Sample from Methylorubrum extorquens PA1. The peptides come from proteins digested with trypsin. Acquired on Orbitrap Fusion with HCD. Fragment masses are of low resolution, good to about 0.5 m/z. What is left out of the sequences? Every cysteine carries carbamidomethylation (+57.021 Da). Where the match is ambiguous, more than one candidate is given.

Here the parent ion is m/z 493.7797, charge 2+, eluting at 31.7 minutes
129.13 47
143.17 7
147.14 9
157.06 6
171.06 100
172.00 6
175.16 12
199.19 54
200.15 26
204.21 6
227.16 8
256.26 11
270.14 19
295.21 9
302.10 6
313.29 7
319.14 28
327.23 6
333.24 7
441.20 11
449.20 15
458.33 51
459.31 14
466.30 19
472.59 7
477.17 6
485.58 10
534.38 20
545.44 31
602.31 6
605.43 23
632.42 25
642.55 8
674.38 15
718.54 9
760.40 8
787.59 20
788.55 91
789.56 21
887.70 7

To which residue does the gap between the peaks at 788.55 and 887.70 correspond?
Here the gap is 99.15, a match for valine (V) with its residue mass of 99.07.

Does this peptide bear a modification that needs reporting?
No, there is none to report.

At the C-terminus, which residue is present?
Lysine (K).

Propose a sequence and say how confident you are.
VVGVSPDSVK (confidence 0.99)

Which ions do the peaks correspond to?
129.13 is y1-H2O | 147.14 is y1 | 171.06 is a2 | 199.19 is b2 | 256.26 is b3 | 327.23 is a4 | 333.24 is y3 | 545.44 is y5 | 632.42 is y6 | 788.55 is y8 | 789.56 is y8 iso1 | 887.70 is y9